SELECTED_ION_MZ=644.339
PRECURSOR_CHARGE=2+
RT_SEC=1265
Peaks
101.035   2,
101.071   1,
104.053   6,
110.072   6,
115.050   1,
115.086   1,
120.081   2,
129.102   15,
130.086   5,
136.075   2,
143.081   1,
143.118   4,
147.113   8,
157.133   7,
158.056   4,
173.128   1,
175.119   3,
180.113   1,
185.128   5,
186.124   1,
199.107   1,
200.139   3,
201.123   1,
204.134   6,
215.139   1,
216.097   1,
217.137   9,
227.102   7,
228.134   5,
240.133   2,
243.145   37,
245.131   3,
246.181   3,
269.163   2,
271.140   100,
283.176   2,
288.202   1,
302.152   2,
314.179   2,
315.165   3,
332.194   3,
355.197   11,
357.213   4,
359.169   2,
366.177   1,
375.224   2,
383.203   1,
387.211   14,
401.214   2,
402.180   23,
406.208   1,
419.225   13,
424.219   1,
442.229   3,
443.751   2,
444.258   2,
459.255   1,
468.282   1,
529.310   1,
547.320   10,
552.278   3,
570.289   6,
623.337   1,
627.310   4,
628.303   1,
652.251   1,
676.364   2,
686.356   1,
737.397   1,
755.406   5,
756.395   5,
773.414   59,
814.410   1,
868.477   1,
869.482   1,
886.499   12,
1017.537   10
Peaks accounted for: 147.11 is y1 +K | 204.13 is y2 +G | 332.19 is y3 +Q | 419.23 is y4 +S | 547.32 is y5 +K | 676.36 is y6 +E | 773.41 is y7 +P | 387.21 is y7(2+) | 886.50 is y8 +L | 443.75 is y8(2+) | 1017.54 is y9 +M | 101.04 is b1 +[Carbamyl]-G | 158.06 is b2 +G | 271.14 is b3 +I | 402.18 is b4 +M | 129.10 is y1-18 | 130.09 is y1-17 | 186.12 is y2-18 | 315.17 is y3-17 | 401.21 is y4-18 | 529.31 is y5-18 | 755.41 is y7-18 | 756.40 is y7-17 | 243.15 is a3 | 199.11 is internal PE-28 | 216.10 is internal SQ | 217.14 is internal IM-28 | 227.10 is internal PE | 245.13 is internal IM | 302.15 is internal GIM | 355.20 is internal PEK | 442.23 is internal PEKS | 468.28 is internal LPEK | 570.29 is internal PEKSQ | 627.31 is internal PEKSQG | 101.07 is immonium Q | 104.05 is immonium M
Hits:
1. [Carbamyl]-GGIMLPEKSQGK (high)
Explained intensity: 82% | Bond coverage: 11 of 11 | Species: Homo sapiens

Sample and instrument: The sample under study is from Homo sapiens. Recorded for this sample: material: lung tissue; clinical group: lung squamous cell carcinoma tumor; method: label-free LC-MS/MS, Q Exactive, basic reversed-phase fractionation; fraction: bRPLC fraction 08. Proteins were proteolysed with trypsin. Fragmentation technique: HCD.